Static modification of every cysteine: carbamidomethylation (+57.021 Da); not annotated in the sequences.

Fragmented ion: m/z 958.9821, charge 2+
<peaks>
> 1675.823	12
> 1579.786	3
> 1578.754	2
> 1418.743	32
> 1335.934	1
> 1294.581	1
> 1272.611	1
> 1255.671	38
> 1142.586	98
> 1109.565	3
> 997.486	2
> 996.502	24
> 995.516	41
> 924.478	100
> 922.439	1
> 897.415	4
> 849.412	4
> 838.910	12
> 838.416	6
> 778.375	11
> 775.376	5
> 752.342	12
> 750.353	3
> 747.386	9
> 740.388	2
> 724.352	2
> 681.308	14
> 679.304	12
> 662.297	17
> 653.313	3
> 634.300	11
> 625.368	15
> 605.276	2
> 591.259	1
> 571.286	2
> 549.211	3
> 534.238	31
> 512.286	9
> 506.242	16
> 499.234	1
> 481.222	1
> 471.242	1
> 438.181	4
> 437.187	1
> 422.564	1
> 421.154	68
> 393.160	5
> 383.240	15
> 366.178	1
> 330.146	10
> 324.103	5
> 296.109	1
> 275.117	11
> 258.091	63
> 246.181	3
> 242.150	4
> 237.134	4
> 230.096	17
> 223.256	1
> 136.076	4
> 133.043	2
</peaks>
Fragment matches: y8 at 924.478, y10 at 1142.586, PCY internal at 421.154, PC internal at 258.091, y9 at 995.516, y11 at 1255.671, y12 at 1418.743, LPCY internal at 534.238, PC-CO internal at 230.096, b6 at 662.297, y5 at 625.368, y3 at 383.240, PCYIF internal at 681.308, y14 at 1675.823, PCYIFA internal at 752.342, PSDIEH internal at 679.304, a6 at 634.300, a7 at 747.386, y4 at 512.286, y14++ at 838.416, CY internal at 324.103, b7 at 775.376, HV internal at 237.134, imm Y at 136.076, b3 at 242.150, y2 at 246.181, y6 at 740.388, imm C(cam) at 133.043, y13 at 1578.754, CY-CO internal at 296.109, EHV internal at 366.178, b8 at 922.439, b5-H2O at 481.222, b5 at 499.234, CYI internal at 437.187
Suggested sequence: AGLPCYIFAPSDIEHVK (99%)
Chemical formula: C88H133N21O25S
Theoretical neutral mass: 1915.9502 Da
Precursor error: -0.3 ppm
Intensity explained: 83%
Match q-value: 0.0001
Precursor neutral mass: 1915.950 Da
Order taken from the database: A1-L3, P10-S11, V16-K17

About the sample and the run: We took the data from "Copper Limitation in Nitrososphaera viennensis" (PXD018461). Taxonomy: Nitrososphaera viennensis EN76. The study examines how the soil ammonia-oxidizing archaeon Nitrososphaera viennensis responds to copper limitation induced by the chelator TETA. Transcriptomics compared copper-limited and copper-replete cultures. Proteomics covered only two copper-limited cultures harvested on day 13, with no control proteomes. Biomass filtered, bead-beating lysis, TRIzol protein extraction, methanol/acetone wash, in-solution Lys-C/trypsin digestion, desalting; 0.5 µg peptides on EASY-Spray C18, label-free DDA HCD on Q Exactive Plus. The sample: strain: EN76; material: cells; treatment: copper limitation (TETA chelator); time: 13 days; extract: TRIzol protein extract. The proteins had been digested by trypsin. Data acquired on Q Exactive Plus. Fragment peaks have been charge-reduced to 1+ wherever their charge could be determined.